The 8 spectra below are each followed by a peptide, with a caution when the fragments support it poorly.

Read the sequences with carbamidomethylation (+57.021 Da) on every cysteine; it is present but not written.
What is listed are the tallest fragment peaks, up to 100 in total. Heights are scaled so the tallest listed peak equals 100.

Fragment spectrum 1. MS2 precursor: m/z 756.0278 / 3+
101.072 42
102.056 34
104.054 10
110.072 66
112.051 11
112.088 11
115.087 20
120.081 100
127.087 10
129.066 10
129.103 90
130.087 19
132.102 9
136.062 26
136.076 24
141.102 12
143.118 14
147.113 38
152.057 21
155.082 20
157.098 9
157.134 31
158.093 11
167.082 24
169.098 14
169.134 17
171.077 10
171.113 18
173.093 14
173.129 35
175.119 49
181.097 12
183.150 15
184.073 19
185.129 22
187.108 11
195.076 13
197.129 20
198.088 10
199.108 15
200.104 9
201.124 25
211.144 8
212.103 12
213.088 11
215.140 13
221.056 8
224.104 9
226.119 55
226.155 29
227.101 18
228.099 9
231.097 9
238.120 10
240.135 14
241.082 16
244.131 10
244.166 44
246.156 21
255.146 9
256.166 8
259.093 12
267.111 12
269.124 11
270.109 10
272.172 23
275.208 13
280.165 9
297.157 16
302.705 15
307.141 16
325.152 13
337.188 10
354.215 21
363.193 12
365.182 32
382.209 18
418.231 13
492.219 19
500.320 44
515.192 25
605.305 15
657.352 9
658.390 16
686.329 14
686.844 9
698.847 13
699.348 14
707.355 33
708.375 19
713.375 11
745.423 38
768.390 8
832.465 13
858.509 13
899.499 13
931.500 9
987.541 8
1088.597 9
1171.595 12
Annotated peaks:
147.113,y1 +K
275.208,y2 +K
500.320,y4 +PQ
658.390,y6 +SA
745.423,y7 +S
858.509,y8 +L
987.541,y9 +E
1088.597,y10 +T
185.129,b2 +LA
129.103,y1-H2O
130.087,y1-NH3
382.209,b4-H3PO4
157.134,a2
101.072,immonium Q
102.056,immonium E
120.081,immonium F
Peptide: LAQS[Phospho]FTSTDFTELSSAPQKK
ID confidence: 50%
Runners-up: LAQSFTS[Phospho]TDFTELSSAPQKK 20%; LAQSFT[Phospho]STDFTELSSAPQKK 15%; LAQSFTST[Phospho]DFTELSSAPQKK 15%
Protein: RanBD1 domain-containing protein (NCU06644, Q1K6W4); Location: 85-104

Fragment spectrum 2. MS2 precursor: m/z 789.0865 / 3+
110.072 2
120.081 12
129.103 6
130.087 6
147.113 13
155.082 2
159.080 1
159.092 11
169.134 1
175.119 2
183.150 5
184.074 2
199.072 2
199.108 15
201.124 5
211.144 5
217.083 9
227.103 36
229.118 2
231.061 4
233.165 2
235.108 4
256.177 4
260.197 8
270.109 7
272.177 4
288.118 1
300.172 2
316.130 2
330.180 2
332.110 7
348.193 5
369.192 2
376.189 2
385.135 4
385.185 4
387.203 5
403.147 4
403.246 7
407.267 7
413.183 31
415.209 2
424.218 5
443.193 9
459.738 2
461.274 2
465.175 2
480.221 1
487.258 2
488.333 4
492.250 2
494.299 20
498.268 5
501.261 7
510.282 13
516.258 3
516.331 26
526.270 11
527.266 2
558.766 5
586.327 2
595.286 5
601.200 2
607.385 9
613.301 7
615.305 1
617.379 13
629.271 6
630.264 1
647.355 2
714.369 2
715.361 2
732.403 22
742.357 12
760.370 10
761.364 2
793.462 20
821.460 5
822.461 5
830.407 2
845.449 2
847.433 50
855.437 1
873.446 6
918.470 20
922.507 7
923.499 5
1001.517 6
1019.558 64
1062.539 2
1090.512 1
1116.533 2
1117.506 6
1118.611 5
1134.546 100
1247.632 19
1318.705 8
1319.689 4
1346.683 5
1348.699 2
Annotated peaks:
147.113,y1 +K
260.197,y2 +I
407.267,y3 +F
494.299,y4 +S
607.385,y5 +L
793.462,y6 +W
922.507,y7 +E
1019.558,y8 +P
510.282,y8++
256.177,b2 +RV
403.246,b3 +F
516.331,b4 +I
617.379,b5 +T
732.403,b6 +D
847.433,b7 +D
424.218,b7++
918.470,b8 +A
459.738,b8++
1134.546,b10 +TD
1247.632,b11 +L
129.103,y1-H2O
130.087,y1-NH3
120.081,b2-NH3++
830.407,b7-NH3
501.261,b9-H2O++
1116.533,b10-H2O
558.766,b10-H2O++
488.333,a4
199.072,internal TD-H2O
199.108,internal PE-CO
201.124,internal LS
217.083,internal TD
227.103,internal PE
229.118,internal DL
231.061,internal DD
235.108,internal SF
270.109,internal DAT-H2O
272.177,internal WL-CO
288.118,internal DAT
300.172,internal WL
316.130,internal EW
330.180,internal LSF-H2O
332.110,internal TDD
348.193,internal LSF
369.192,internal WLS-H2O
387.203,internal WLS
403.147,internal TDDA
413.183,internal PEW
461.274,internal VFIT
526.270,internal PEWL
613.301,internal PEWLS
760.370,internal PEWLSF
159.092,immonium W
Peptide: RVFITDDATDLVPEWLSFIK
ID confidence: 99%
Runners-up: n/a
Modified residues: none; Calculated monoisotopic mass: 2364.2365 Da; Precursor error: +0.5 ppm; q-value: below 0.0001; Protein: Heat shock protein 80 (hsp80, Q1K7L5); Location: 343-362; Residues the ladder does not order: R1-V2, T9-D10

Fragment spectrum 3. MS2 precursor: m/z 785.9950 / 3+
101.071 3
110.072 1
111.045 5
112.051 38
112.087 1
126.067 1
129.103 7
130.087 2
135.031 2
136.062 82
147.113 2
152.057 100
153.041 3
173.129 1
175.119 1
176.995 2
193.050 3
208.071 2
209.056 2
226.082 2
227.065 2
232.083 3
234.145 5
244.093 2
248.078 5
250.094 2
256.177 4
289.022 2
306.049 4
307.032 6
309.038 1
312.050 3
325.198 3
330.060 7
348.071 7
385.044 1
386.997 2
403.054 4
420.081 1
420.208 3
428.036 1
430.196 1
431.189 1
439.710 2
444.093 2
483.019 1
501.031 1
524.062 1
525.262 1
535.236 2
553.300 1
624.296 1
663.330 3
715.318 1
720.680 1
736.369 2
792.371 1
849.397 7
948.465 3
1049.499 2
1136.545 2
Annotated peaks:
147.113,y1 +K
234.145,y2 +S
420.208,y4 +GE
535.236,y5 +D
663.330,y6 +K
792.371,y7 +E
849.397,y8 +G
948.465,y9 +V
525.262,y10++ +T
1136.545,y11 +S
256.177,b2 +RV
129.103,y1-H2O
130.087,y1-NH3
624.296,y12-NH3++
325.198,b3-H3PO4
101.071,immonium Q
112.087,immonium R-NH3
Peptide: RVS[Phospho]GTS[Phospho]TQDQSTVGEKDGESK
ID confidence: 30%
Runners-up: RVS[Phospho]GTST[Phospho]QDQSTVGEKDGESK 20%; RVS[Phospho]GT[Phospho]STQDQSTVGEKDGESK 15%; RVSGT[Phospho]S[Phospho]TQDQSTVGEKDGESK 5%

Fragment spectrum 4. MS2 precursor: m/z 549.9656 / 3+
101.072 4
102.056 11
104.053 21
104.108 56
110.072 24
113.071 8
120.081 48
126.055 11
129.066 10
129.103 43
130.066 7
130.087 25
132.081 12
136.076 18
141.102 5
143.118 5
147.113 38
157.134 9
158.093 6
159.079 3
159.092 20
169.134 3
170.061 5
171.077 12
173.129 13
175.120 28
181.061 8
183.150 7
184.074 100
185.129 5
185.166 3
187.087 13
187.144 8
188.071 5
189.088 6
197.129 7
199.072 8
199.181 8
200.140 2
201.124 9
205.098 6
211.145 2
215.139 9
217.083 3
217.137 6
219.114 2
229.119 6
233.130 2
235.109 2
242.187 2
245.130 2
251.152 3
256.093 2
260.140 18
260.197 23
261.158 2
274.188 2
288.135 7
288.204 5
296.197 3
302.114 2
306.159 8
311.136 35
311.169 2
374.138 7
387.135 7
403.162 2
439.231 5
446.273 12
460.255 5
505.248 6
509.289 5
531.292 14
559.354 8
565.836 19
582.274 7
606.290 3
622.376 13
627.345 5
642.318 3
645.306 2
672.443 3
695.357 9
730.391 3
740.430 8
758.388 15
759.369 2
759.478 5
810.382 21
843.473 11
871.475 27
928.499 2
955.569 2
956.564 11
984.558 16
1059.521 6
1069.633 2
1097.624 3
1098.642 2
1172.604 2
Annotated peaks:
147.113,y1 +K
260.197,y2 +L
187.144,y3++ +I
509.289,y8++
565.836,y9++ +I
622.376,y10++ +I
217.083,b2 +ES
129.103,y1-H2O
130.087,y1-NH3
242.187,y2-H2O
199.072,b2-H2O
256.093,b3-H2O
387.135,b4-H2O
102.056,a1
189.088,a2
104.053,immonium M
Peptide: ESGMIIERVEMILK
ID confidence: 99%
Runners-up: n/a
Modified residues: none; Calculated monoisotopic mass: 1646.8735 Da; Precursor error: +0.9 ppm; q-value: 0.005; Protein: T-complex protein 1 subunit alpha (NCU04448, Q7RWB8); Location: 275-288; Residues the ladder does not order: E1-S2, G3-M4, E7-M11

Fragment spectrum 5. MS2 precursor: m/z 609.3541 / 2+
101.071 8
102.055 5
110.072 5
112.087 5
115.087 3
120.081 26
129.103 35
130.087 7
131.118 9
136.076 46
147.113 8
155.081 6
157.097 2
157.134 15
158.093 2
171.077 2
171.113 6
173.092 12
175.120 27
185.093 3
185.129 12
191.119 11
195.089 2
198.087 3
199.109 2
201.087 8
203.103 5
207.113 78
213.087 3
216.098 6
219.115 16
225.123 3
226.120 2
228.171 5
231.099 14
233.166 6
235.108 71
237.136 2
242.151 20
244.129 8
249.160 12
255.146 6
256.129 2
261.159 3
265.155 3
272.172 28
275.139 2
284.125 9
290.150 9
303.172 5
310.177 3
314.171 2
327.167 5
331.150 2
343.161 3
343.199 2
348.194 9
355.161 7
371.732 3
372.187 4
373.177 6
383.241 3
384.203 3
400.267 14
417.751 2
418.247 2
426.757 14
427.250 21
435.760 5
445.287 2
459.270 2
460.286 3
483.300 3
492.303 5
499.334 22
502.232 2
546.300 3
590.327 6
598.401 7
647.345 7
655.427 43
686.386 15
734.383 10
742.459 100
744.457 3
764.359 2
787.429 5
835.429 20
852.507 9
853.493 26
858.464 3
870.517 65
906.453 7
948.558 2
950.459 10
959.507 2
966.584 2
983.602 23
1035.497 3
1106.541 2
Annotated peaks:
175.120,y1 +R
272.172,y2 +P
400.267,y3 +K
499.334,y4 +V
598.401,y5 +V
655.427,y6 +G
742.459,y7 +S
371.732,y7++
870.517,y8 +Q
435.760,y8++
983.602,y9 +I
492.303,y9++
235.108,b2 +AY
348.194,b3 +I
158.093,y1-NH3
255.146,y2-NH3
383.241,y3-NH3
852.507,y8-H2O
853.493,y8-NH3
426.757,y8-H2O++
427.250,y8-NH3++
966.584,y9-NH3
483.300,y9-H2O++
207.113,a2
129.103,internal GV-CO
157.097,internal GV
198.087,internal QS-H2O
216.098,internal QS
226.120,internal SGV-H2O
228.171,internal VK
242.151,internal IQ
244.129,internal SGV
343.199,internal SGVV
372.187,internal QSGV
101.071,immonium Q
112.087,immonium R-NH3
136.076,immonium Y
Peptide: AYIQSGVVKPR
ID confidence: 99%
Runners-up: n/a
Modified residues: none; Calculated monoisotopic mass: 1216.6928 Da; Precursor error: +0.7 ppm; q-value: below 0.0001; Protein: Carbamoyl phosphate synthase arginine-specific large chain, mitochondrial (arg-3, Q7SH52); Location: 76-86; Residues the ladder does not order: A1-Y2

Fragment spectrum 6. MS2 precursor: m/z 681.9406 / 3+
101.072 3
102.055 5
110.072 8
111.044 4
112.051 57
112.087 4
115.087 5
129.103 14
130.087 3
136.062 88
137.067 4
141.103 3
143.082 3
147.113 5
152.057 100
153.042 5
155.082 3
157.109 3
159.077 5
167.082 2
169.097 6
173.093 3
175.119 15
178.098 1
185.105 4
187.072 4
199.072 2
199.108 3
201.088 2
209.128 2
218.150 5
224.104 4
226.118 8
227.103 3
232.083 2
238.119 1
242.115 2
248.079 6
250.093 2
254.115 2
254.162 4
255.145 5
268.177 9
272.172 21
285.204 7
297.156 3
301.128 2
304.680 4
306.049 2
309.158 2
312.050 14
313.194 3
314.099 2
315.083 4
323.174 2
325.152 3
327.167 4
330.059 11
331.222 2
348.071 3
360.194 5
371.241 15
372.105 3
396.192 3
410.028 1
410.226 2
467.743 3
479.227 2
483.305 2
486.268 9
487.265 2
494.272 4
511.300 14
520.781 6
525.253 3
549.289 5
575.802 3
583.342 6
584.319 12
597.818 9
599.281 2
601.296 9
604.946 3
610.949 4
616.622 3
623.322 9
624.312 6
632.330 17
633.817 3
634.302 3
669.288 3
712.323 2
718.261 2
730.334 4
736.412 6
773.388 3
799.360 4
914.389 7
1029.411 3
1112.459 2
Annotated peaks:
175.119,y1 +R
272.172,y2 +P
371.241,y3 +V
486.268,y4 +D
601.296,y5 +D
730.334,y6 +E
285.204,b2 +KR
511.300,b4 +PE
304.680,b5++ +P
736.412,b6 +Q
157.109,y1-H2O
254.162,y2-H2O
255.145,y2-NH3
712.323,y6-H2O
799.360,y7-H3PO4
914.389,y8-H3PO4
1029.411,y9-H3PO4
268.177,b2-NH3
494.272,b4-NH3
360.194,b6-NH3++
410.226,b7-H3PO4++
467.743,b8-H3PO4++
525.253,b9-H3PO4++
483.305,a4
101.072,immonium Q
102.055,immonium E
112.087,immonium R-NH3
Peptide: KRPEPQT[Phospho]DDS[Phospho]EDDVPR
ID confidence: 99%
Runners-up: n/a
Modified residues: phosphorylation on T7 and phosphorylation on S10; Calculated monoisotopic mass: 2042.7984 Da; Precursor error: +0.8 ppm; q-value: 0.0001; Protein: DNA mismatch repair protein msh-3 (msh-3, Q7SD11); Location: 53-68; Residues the ladder does not order: K1-R2, P3-E4, T7-S10

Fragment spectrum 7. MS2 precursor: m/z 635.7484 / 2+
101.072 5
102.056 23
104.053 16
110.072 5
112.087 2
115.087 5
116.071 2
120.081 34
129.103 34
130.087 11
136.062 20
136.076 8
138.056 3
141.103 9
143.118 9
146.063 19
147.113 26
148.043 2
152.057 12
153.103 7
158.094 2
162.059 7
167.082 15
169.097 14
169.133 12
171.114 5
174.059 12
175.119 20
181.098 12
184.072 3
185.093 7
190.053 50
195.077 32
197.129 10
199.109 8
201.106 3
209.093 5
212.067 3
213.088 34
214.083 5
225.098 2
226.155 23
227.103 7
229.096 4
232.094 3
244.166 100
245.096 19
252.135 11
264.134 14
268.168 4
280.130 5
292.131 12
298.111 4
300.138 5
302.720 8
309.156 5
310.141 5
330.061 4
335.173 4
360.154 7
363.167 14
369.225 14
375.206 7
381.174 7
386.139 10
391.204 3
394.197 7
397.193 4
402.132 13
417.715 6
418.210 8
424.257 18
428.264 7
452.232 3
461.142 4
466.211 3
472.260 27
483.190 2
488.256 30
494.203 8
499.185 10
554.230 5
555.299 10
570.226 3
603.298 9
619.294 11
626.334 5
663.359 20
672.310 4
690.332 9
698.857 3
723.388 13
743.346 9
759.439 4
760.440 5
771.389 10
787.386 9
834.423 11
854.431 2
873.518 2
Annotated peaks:
147.113,y1 +K
244.166,y2 +P
375.206,y3 +M
472.260,y4 +P
619.294,y5 +M[Oxidation]
690.332,y6 +A
787.386,y7 +P
394.197,y7++
174.059,b1 +[Acetyl]-M
129.103,y1-H2O
130.087,y1-NH3
226.155,y2-H2O
555.299,y5-CH4SO
626.334,y6-CH4SO
723.388,y7-CH4SO
386.139,b3-H3PO4
483.190,b4-H3PO4
554.230,b5-H3PO4
146.063,a1
102.056,immonium E
104.053,immonium M
Peptide: [Acetyl]-MET[Phospho]PAM[Oxidation]PMPK
ID confidence: 85%
Runners-up: [Acetyl]-MET[Phospho]PAMPM[Oxidation]PK 10%
Modified residues: acetylation on the N-terminus, phosphorylation on T3 and oxidation on M6; Calculated monoisotopic mass: 1269.4845 Da; Precursor error: -1.7 ppm; Protein: Uncharacterized protein (NCU08959, Q7S797); Location: 1-10; Residues the ladder does not order: E2-T3

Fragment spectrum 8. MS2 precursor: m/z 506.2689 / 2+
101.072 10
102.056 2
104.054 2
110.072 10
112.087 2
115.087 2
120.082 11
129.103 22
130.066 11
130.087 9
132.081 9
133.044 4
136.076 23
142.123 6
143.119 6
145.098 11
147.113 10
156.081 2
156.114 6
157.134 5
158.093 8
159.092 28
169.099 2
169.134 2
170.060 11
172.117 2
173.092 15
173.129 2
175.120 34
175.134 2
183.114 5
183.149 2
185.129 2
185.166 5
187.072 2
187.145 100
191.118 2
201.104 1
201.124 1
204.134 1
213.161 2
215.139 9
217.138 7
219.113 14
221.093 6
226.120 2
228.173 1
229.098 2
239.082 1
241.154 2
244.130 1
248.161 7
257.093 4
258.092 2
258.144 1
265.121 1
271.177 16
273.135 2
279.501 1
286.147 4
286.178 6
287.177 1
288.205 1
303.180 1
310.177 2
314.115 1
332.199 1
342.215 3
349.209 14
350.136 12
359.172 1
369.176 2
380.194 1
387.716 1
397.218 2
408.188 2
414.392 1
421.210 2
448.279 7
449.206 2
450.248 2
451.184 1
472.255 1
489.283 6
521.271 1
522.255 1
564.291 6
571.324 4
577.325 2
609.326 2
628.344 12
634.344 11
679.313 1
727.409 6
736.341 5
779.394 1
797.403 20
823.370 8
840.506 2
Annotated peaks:
147.113,y1 +K
248.161,y2 +T
349.209,y3 +T
448.279,y4 +V
577.325,y5 +E
634.344,y6 +G
797.403,y7 +Y
215.139,b2 +TI
129.103,y1-H2O
130.087,y1-NH3
779.394,y7-H2O
187.145,a2
350.136,internal YGE
449.206,internal YGEV
102.056,immonium E
136.076,immonium Y
Peptide: TIYGEVTTK
ID confidence: 99%
Runners-up: n/a
Modified residues: none; Calculated monoisotopic mass: 1010.5284 Da; Precursor error: -5.1 ppm; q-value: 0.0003; Protein: Small ribosomal subunit protein uS5m (mrps5, Q1K548); Location: 383-391; Residues the ladder does not order: T1-I2

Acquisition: The sample derives from Neurospora crassa. Enzyme used for proteolysis: trypsin. The peptides were measured on Q Exactive.